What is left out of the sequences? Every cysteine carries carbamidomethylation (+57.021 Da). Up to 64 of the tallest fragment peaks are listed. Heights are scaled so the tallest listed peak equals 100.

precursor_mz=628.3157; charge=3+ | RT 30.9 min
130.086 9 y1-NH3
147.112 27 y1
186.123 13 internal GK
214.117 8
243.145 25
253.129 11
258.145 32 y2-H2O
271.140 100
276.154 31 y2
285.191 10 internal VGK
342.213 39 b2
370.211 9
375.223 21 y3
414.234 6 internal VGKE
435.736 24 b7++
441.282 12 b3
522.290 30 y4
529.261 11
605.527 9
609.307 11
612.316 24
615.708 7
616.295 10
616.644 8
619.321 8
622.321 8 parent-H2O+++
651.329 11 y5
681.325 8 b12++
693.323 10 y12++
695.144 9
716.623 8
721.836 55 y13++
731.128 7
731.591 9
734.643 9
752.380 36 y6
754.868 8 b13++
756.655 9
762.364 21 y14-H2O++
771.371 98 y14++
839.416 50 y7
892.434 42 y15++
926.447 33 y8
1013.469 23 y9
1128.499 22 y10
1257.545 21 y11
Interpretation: VK(gg)VGKEDSSSTEFVEK [99%]
Modified residues: a diglycine remnant of ubiquitin on K2
Monoisotopic mass: 1881.9320 Da
Precursor error: -3.6 ppm
Bond coverage: 15 of 15
Organism: Mus musculus
Neutral mass: 1881.925 Da
Order not shown by the fragments: none

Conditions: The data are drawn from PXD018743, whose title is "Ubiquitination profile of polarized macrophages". Sample origin: Mus musculus. The sample: material: macrophages; treatment: vehicle (PBS); extract: K-ε-GG ubiquitin remnant peptide enrichment. Peptides were produced with trypsin as the protease. Acquired on Q Exactive with HCD.